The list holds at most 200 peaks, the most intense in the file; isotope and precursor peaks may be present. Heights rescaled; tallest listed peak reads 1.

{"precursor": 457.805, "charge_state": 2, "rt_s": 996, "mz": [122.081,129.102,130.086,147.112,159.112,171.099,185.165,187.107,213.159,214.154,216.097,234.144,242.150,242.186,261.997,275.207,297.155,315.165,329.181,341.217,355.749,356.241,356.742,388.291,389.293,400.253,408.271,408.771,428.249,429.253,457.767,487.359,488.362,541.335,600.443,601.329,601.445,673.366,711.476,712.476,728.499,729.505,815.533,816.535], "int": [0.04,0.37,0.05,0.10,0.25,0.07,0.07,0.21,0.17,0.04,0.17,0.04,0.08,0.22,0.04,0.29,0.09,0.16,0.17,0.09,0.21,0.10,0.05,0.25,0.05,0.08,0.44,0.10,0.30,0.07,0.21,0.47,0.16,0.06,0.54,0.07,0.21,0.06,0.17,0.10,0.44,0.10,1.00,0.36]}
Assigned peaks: 815.533 = y(7)+ | 600.443 = y(5)+ | 487.359 = y(4)+ | 728.499 = y(6)+ | 408.271 = y(7)++ | 129.102 = y(1)-H2O+ | 816.535 = y(7)+ isotope | 428.249 = b(4)+ | 275.207 = y(2)+ | 159.112 = a(2)+ | 388.291 = y(3)+ | 242.186 = int IK | 601.445 = y(5)+ isotope | 187.107 = b(2)+ | 216.097 = int SQ | 329.181 = int SQI | 213.159 = int IV | 711.476 = y(6)-NH3+ | 488.362 = y(4)+ isotope | 315.165 = b(3)+ | 408.771 = y(7)++ isotope | 729.505 = y(6)+ isotope | 147.112 = y(1)+ | 712.476 = y(6)-NH3+ isotope | 356.241 = y(6)-NH3++ | 297.155 = b(3)-H2O+ | 341.217 = int QIV | 400.253 = a(4)+ | 242.150 = int QI | 429.253 = b(4)+ isotope | 185.165 = int IV-CO | 389.293 = y(3)+ isotope | 356.742 = y(6)-NH3++ isotope | 130.086 = y(1)-NH3+ | 214.154 = int QI-CO
Peptide matches:
  VSQIVIKK (confidence 99%)
Mods: none | Monoisotopic mass: 913.5961 Da | Intensity explained: 90% | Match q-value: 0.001 | Taxon: Spironucleus salmonicida | Observed mass: 913.595 Da | Stretches of unproven order: none

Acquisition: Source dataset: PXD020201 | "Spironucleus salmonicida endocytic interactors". Source species: Spironucleus salmonicida. Experimental condition: extract: native anti-HA co-immunoprecipitation eluate. Peptides were generated by digestion with trypsin. The data come from Orbitrap Fusion Lumos.